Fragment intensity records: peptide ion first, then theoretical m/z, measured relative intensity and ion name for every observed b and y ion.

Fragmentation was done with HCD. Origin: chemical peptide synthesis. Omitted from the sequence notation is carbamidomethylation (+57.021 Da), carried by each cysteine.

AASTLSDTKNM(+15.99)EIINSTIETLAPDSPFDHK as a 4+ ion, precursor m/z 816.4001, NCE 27
143.081 19 b2+
147.113 15 y1+
230.114 11 b3+
399.199 18 y3+
444.245 5 b5+
471.719 24 y8++
507.238 10 y9++
568.766 5 b11++
633.288 10 b12++
643.320 14 y5+
730.352 14 y6+
747.352 5 b8+
785.891 8 y14++
803.393 10 b15++
829.407 11 y15++
839.416 9 y22+++
886.429 20 y16++
940.452 13 y25+++
942.432 100 y8+
942.971 17 y17++
978.146 10 y26+++
989.490 23 b10+
999.513 8 y18++
1011.829 71 y27+++
1013.469 36 y9+
1040.840 10 y28+++
1126.553 11 y10+
1137.552 5 y20++
1227.600 12 y11+
1356.643 13 y12+
1469.727 7 y13+

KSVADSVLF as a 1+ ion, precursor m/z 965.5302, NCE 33
315.203 8 b3+
386.240 26 b4+
501.267 66 b5+
588.299 34 b6+
687.367 100 b7+
800.451 63 b8+

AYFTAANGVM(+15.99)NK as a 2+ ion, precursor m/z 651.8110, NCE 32
147.113 4 y1+
235.108 100 b2+
261.156 16 y2+
339.666 2 y6++
375.184 2 y7++
382.176 18 b3+
408.191 49 y3+
410.703 2 y8++
461.227 2 y9++
483.224 12 b4+
507.260 9 y4+
534.761 4 y10++
554.261 5 b5+
564.281 34 y5+
616.292 1 y11++
625.298 3 b6+
678.324 51 y6+
749.361 81 y7+
796.362 2 b8+
820.398 76 y8+
921.446 78 y9+
1068.514 40 y10+

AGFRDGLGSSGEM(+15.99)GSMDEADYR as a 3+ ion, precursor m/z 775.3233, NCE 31
175.119 21 y1+
338.182 100 y2+
432.235 7 b4+
453.209 13 y3+
503.241 4 b11++
524.246 21 y4+
547.262 7 b5+
567.762 13 b12++
595.726 7 y10++
604.284 7 b6+
653.289 27 y5+
669.791 4 b14++
717.368 30 b7+
768.316 52 y6+
774.389 31 b8+
861.421 23 b9+
899.356 44 y7+
948.453 20 b10+
986.388 26 y8+
1005.475 24 b11+
1043.410 68 y9+
1134.517 33 b12+
1190.445 14 y10+

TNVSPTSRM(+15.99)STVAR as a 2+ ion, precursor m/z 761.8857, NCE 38
175.119 58 y1+
216.098 100 b2+
246.156 3 y2+
315.166 28 b3+
345.224 5 y3+
402.198 10 b4+
446.272 15 y4+
533.304 12 y5+
680.340 2 y6+
843.432 7 b8+